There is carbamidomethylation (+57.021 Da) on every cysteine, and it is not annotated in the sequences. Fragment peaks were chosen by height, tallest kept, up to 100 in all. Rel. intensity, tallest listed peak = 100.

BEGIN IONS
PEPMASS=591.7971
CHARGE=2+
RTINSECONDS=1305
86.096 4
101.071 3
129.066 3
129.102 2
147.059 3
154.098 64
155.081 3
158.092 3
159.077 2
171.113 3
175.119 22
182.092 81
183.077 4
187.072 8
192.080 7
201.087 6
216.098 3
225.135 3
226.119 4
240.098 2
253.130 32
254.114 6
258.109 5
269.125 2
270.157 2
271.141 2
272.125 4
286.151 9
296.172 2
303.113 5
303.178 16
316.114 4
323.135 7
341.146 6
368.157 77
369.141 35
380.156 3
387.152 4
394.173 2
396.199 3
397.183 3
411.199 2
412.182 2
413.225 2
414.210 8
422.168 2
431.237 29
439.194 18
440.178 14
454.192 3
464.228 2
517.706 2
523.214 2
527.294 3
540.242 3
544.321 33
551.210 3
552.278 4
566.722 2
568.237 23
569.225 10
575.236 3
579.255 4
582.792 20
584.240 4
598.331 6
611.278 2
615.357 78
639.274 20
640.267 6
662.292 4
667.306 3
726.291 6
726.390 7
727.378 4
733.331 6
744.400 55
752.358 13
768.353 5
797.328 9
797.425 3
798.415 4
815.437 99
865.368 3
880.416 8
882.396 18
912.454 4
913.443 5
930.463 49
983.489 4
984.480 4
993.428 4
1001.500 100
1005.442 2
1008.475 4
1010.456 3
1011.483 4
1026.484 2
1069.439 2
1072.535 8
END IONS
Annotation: no assignments
Leading candidate: unknown
Neutral mass: 1181.580 Da

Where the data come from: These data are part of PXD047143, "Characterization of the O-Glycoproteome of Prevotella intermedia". The sample was taken from Prevotella intermedia ATCC 25611 = DSM 20706. The peptides come from proteins digested with trypsin. Data were collected on Orbitrap Fusion Lumos.